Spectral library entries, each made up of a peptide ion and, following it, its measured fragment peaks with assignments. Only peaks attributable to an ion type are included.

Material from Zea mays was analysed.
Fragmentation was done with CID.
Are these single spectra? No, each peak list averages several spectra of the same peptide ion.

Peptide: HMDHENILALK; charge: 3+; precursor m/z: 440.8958
{260.1917, 14} "y_2"
{269.1013, 12} "b_2"
{325.6155, 25} "b_5^2+"
{331.2284, 19} "y_3"
{341.2107, 12} "internal NIL"
{356.1329, 8} "a_3"
{366.1158, 23} "b_3-H2O"
{373.6312, 13} "b_6-H2O^2+"
{382.6355, 100} "b_6^2+"
{384.1268, 50} "b_3"
{439.1774, 45} "b_7^2+"
{444.3107, 23} "y_4"
{493.1896, 31} "a_4"
{496.1706, 13} "internal DHEN"
{513.1662, 9} "internal MDHE"
{521.1844, 60} "b_4"
{557.3927, 14} "y_5"
{622.2289, 12} "a_5"
{650.2256, 35} "b_5"
{671.4338, 15} "y_6"
{736.2752, 14} "a_6"
{746.2600, 8} "b_6-H2O"
{764.2660, 98} "b_6"
{800.4766, 10} "y_7"
{849.3561, 15} "a_7"
{877.3483, 45} "b_7"
{990.4318, 10} "b_8"
{1061.4683, 8} "b_9"
P(correct): 0.99

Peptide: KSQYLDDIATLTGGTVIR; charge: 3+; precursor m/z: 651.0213
{450.2608, 4} "y_9-H2O^2+"
{488.3109, 5} "y_4"
{507.1996, 4} "internal YLDD"
{507.2497, 5} "b_4"
{517.7536, 4} "b_9^2+"
{545.3330, 17} "y_5"
{559.2716, 7} "b_10-H2O^2+"
{568.2769, 6} "b_10^2+"
{602.3530, 73} "y_6"
{615.8121, 4} "b_11-H2O^2+"
{620.3313, 6} "b_5"
{645.0076, 10} "p-H2O^3+"
{675.3414, 6} "b_12^2+"
{685.3901, 5} "y_7-H2O"
{703.3995, 100} "y_7"
{735.3568, 7} "b_6"
{798.4709, 7} "y_8-H2O"
{816.4831, 26} "y_8"
{832.3725, 4} "b_7-H2O"
{850.3825, 52} "b_7"
{899.5207, 6} "y_9-H2O"
{917.5282, 22} "y_9"
{935.4668, 4} "a_8"
{963.4657, 24} "b_8"
{970.5585, 4} "y_10-H2O"
{988.5650, 8} "y_10"
{1034.5022, 21} "b_9"
{1117.5388, 14} "b_10-H2O"
{1135.5503, 14} "b_10"
P(correct): 0.99

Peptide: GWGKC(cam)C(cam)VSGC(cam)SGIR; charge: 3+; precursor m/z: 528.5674
{432.2468, 16} "y_4"
{592.2761, 10} "y_5"
{649.2970, 42} "y_6"
{661.7824, 6} "y_12-H2O^2+"
{662.2873, 6} "y_12-NH3^2+"
{670.7861, 59} "y_12^2+"
{736.3285, 100} "y_7"
{749.2772, 7} "b_6"
{835.4004, 6} "y_8"
{848.3344, 11} "b_7"
{992.4094, 2} "b_9"
{995.4354, 8} "y_9"
{1155.4587, 7} "y_10"
{1156.4570, 7} "y_10 M+1"
P(correct): 0.99

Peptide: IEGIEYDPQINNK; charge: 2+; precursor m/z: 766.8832
{243.1311, 26} "b_2"
{358.1692, 9} "y_3-NH3"
{375.1915, 14} "y_3"
{385.2356, 16} "a_4"
{406.1926, 7} "y_7-NH3^2+"
{413.2330, 22} "b_4"
{429.1909, 17} "internal EGIE"
{463.2094, 8} "internal GIEY"
{488.2753, 9} "y_4"
{504.2041, 8} "internal YDPQ"
{542.2724, 9} "b_5"
{677.3379, 7} "a_6"
{705.3341, 21} "b_6"
{713.3823, 100} "y_6"
{714.3757, 23} "y_6 M+1"
{758.3614, 42} "p-NH3^2+"
{820.3609, 16} "b_7"
{828.4080, 39} "y_7"
{917.4165, 7} "b_8"
{974.4442, 6} "y_8-NH3"
{991.4682, 19} "y_8"
{1103.4832, 7} "y_9-NH3"
{1104.4934, 8} "y_9-NH3 M+1"
{1120.5105, 55} "y_9"
{1290.6205, 21} "y_11"
P(correct): 0.99